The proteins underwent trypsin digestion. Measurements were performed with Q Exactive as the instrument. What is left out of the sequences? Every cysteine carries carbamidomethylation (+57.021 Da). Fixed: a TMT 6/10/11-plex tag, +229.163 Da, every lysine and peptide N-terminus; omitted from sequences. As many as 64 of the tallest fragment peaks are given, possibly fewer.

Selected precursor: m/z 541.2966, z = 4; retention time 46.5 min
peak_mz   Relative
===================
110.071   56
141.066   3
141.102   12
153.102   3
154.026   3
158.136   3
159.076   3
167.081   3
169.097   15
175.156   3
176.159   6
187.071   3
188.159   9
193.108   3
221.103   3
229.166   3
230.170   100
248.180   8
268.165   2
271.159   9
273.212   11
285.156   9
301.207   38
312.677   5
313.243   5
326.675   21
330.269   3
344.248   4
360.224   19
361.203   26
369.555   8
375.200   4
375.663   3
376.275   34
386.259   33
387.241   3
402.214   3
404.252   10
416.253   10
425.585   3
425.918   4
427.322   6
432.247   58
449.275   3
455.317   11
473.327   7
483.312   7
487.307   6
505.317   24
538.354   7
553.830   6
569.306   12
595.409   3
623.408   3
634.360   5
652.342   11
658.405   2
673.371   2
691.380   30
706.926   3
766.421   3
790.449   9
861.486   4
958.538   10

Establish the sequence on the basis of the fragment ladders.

With m/z 541.2966 and charge 4+, the precursor has a neutral mass of 2161.157 Da.

y series, reading in from the C-terminus, initial value water plus a proton (19.018):
y1 376.275: +357.257 = K(+229.16)
y2 505.317: +129.042 = E
y3 634.360: +129.043 = E
y4 691.380: +57.020 = G
y5 790.449: +99.069 = V
y6 861.486: +71.037 = A
y7 958.538: +97.052 = P
From the last y ion to the whole peptide (MH+): 1203.63 = an unresolved gap

Reading from the N-terminal end, the b series starts at a proton (1.007):
b1 301.207: +300.200 = A with the terminal +229.16
b2 432.247: +131.040 = M
b3 569.306: +137.059 = H

b 569.306 plus y 958.538 differs from the neutral mass plus two protons by 635.33 = an unresolved gap

Partial sequence: AMH{635.33}PAVGEEK.

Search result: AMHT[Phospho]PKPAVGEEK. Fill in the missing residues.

635.33 Da is T[Phospho]PK[TMT6plex], whose residues add up to 635.325.
Whole peptide: calculated 2161.158 Da, measured 2161.157.

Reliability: 99%
Fragment matches:
- 110.071: Imm-H
- 141.102: int. PA-CO
- 159.076: int. GE-CO
- 169.097: int. PA
- 187.071: int. GE
- 230.170: intact tag
- 268.165: int. PAV
- 273.212: a(1)
- 285.156: b(3)++
- 301.207: b(1)
- 326.675: b(4)-H3PO4++
- 375.200: b(5)-H3PO4++
- 375.663: b(4)++
- 376.275: y(1)
- 402.214: b(6)+++
- 404.252: a(2)
- 427.322: int. PK-CO
- 432.247: b(2)
- 455.317: int. PK
- 487.307: y(2)-H2O
- 505.317: y(2)
- 553.830: b(6)-H3PO4++
- 569.306: b(3)
- 623.408: int. PKPA
- 634.360: y(3)
- 652.342: b(4)-H3PO4
- 658.405: y(8)++
- 673.371: y(4)-H2O
- 691.380: y(4)
- 706.926: y(9)++
- 790.449: y(5)
- 861.486: y(6)
- 958.538: y(7)